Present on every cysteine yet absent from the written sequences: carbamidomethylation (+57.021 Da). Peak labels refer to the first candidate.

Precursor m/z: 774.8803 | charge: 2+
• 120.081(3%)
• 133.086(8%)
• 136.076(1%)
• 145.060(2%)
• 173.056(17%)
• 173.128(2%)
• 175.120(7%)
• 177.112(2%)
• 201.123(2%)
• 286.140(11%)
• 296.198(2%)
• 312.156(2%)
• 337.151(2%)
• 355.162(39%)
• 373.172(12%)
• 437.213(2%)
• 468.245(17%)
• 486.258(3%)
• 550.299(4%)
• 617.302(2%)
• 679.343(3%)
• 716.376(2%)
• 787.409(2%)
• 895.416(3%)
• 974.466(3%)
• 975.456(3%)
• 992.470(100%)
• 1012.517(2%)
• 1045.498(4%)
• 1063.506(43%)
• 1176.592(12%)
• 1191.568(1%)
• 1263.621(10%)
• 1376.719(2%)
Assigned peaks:
y1 +R	175.120
y3 +FD	437.213
y4 +L	550.299
y5 +E	679.343
y7 +SE	895.416
y8 +P	992.470
y9 +A	1063.506
y10 +L	1176.592
y11 +S	1263.621
y12 +L	1376.719
b1 +[Carbamyl]-E	173.056
b2 +L	286.140
b3 +S	373.172
b4 +L	486.258
y8-H2O	974.466
y9-H2O	1045.498
b3-H2O	355.162
b4-H2O	468.245
a1	145.060
int LS-CO	173.128
int LS	201.123
imm. F	120.081
ID: [Carbamyl]-ELSLAPSEELFDR
How sure: 90%
Calculated mass: 1547.7468 Da
Mass error: -0.5 ppm
Bonds covered: 10 of 12
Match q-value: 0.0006
From protein: Glycine--tRNA ligase (LOC113494610, A0A7E5VKI3)
Residues the ladder does not order: S7-E8, F11-D12

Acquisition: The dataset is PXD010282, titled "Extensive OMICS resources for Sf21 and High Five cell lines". The study's record names Spodoptera frugiperda and Trichoplusia ni. Recorded for this sample: strain: High Five; material: cells; extract: tryptic peptides, high pH reversed-phase prefractionated; method: MaxQuant Andromeda peak list, HCD FTMS. Digestion was done with trypsin. These are deconvoluted peaks, so an ion of higher charge, the precursor included, can appear at its 1+ m/z.